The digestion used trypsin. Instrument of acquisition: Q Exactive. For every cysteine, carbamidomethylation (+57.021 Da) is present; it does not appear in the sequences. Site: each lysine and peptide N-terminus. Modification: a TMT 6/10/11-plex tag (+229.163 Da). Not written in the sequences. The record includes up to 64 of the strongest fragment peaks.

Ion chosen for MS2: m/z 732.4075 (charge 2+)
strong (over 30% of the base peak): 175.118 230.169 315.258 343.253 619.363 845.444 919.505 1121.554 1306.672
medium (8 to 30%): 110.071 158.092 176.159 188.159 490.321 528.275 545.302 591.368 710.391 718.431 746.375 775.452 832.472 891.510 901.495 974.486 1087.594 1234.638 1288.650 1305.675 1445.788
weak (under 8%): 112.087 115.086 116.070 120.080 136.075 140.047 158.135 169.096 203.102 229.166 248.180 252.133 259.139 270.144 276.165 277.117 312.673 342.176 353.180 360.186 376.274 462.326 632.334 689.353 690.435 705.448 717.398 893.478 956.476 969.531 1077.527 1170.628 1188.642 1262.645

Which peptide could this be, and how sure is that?
LFEVGGSPATTR
Probability: 0.99

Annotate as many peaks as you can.
175.12: y1 | 276.17: y2 | 545.30: y5 | 632.33: y6 | 689.35: y7 | 746.38: y8 | 845.44: y9 | 974.49: y10 | 1121.55: y11 | 343.25: b1 | 490.32: b2 | 619.36: b3 | 718.43: b4 | 775.45: b5 | 832.47: b6 | 919.51: b7 | 1087.59: b9 | 1188.64: b10 | 158.09: y1-NH3 | 259.14: y2-NH3 | 360.19: y3-NH3 | 528.28: y5-NH3 | 956.48: y10-H2O | 901.50: b7-H2O | 1170.63: b10-H2O | 315.26: a1 | 462.33: a2 | 591.37: a3 | 690.44: a4 | 891.51: a7 | 169.10: PA internal | 203.10: TT internal | 252.13: PAT-H2O internal | 270.14: PAT internal | 277.12: FE internal | 112.09: R-NH3 immonium | 120.08: F immonium | 230.17: whole tag

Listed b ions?
b1, b2, b3, b4, b5, b6, b7, b9 and b10.